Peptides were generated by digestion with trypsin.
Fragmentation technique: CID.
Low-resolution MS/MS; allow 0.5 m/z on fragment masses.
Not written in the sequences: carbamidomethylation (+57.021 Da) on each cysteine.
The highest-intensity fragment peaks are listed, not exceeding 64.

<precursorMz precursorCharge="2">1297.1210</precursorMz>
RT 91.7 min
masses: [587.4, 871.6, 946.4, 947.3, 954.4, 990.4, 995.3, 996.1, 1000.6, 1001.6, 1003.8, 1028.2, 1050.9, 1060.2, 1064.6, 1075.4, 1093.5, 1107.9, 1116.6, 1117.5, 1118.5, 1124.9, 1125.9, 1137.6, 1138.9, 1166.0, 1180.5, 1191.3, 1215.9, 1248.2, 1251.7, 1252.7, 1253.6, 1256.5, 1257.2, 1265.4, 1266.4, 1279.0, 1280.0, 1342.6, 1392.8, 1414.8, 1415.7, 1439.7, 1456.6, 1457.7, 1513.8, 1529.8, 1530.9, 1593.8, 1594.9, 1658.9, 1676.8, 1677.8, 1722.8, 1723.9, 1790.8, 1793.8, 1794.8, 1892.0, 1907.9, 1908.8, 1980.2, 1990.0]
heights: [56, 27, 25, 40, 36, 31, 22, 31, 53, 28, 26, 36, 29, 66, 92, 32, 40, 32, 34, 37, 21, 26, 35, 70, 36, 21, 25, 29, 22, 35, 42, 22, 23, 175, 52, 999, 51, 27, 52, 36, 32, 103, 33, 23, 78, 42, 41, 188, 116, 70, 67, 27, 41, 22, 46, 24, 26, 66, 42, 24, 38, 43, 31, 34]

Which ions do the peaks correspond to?
y9 at 1064.6, y11 at 1342.6, y13 at 1593.8, y14 at 1722.8, y15 at 1793.8, y16 at 1907.9, y21(2+) at 1191.3, b9 at 871.6, b10 at 1000.6, b11 at 1137.6, b12 at 1251.7, b13 at 1414.8, b14 at 1529.8, b15 at 1676.8, b16 at 1790.8, b17 at 1892.0, y12-NH3 at 1439.7, b15-H2O at 1658.9, b18-NH3 at 1990.0, b10 M+1 at 1001.6, b12 M+1 at 1252.7, b13 M+1 at 1415.7, b14 M+1 at 1530.9, y13 M+1 at 1594.9, b15 M+1 at 1677.8, y14 M+1 at 1723.9, y15 M+1 at 1794.8, y16 M+1 at 1908.8

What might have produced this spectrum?
VLMSALANAEHNYDM(ox)NTDELVVK (0.99)

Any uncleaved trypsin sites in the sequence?
None.

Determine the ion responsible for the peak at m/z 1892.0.
What appears at m/z 1892.0 is b17, namely the first 17 residues (VLMSALANAEHNYDMNT), charge 1+.

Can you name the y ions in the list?
y9, y11, y13, y14, y15, y16 and y21.

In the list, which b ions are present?
b9, b10, b11, b12, b13, b14, b15, b16 and b17.